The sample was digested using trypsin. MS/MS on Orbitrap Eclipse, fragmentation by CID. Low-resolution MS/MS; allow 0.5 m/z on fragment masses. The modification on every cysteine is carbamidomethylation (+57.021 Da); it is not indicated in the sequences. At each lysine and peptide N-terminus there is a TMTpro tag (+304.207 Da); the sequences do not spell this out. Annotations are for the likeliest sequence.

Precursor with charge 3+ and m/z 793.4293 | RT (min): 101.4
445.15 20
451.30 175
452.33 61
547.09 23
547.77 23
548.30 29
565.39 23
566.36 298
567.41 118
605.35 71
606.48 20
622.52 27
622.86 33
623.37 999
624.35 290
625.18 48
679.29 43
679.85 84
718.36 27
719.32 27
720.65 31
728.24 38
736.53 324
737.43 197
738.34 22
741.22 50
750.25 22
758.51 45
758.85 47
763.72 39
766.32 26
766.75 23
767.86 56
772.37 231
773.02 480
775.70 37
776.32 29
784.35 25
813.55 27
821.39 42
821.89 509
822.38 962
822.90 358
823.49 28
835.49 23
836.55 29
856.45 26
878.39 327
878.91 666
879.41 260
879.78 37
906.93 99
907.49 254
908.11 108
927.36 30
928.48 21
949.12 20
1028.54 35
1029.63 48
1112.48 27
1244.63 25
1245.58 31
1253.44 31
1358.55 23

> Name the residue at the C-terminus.
The residue is lysine (K).

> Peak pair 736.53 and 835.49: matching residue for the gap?
The gap comes to 98.96. The residue that fits is valine (V), residue mass 99.07.

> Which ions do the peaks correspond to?
y1 at 451.30, b8^2 at 565.39, y2 at 566.36, y2+i at 567.41, y3-H2O at 605.35, y3-H2O+i at 606.48, b9^2 at 622.86, y3 at 623.37, y3+i at 624.35, b10^2 at 679.85, y4 at 736.53, y4+i at 737.43, b12^2 at 772.37, b13^2 at 822.38, y5 at 835.49, b5 at 856.45, b14^2 at 878.91, b15^2 at 906.93, b7 at 1028.54, b9 at 1244.63

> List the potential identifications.
FGFAEATTDLDAVLGDK
Estimated probability: 0.99
Also possible: nothing close

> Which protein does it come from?
Myo-inositol 2-dehydrogenase (KY5_0161c, A0A291Q0G0), residues 453 to 469.

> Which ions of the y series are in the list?
y1, y2, y3, y4 and y5.

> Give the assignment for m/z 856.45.
At m/z 856.45: b5, corresponding to the first 5 residues (FGFAE), charge 1+.